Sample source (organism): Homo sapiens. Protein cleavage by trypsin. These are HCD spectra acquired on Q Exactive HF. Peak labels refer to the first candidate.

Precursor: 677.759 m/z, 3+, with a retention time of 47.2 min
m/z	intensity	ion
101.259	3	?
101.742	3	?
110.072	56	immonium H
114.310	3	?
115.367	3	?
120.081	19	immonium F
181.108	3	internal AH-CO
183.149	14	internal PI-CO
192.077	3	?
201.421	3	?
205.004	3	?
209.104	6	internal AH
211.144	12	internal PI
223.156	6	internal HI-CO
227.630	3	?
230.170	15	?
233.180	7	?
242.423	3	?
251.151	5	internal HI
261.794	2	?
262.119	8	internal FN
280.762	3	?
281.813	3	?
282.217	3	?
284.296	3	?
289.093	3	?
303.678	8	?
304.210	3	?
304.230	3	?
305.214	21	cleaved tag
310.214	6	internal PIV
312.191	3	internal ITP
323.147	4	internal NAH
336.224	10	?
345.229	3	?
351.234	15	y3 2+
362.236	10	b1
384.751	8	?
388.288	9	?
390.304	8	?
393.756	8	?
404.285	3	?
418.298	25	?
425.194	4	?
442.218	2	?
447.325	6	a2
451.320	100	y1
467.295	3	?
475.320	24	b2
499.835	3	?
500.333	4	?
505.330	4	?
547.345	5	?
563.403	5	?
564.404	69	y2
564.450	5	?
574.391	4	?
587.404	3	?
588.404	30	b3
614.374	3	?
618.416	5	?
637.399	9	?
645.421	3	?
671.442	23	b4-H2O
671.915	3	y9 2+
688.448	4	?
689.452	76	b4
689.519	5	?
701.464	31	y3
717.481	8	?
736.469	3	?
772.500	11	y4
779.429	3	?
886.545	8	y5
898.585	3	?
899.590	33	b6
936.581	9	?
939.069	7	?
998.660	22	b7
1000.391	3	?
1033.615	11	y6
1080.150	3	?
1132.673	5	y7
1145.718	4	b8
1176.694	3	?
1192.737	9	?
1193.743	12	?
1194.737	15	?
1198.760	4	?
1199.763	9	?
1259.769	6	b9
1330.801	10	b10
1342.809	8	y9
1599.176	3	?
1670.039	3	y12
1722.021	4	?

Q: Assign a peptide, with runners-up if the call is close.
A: (+304.21)-GLITPIVFNAHIK(+304.21) [99%]

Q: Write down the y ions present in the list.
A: y1, y2, y3, y4, y5, y6, y7, y9 and y12.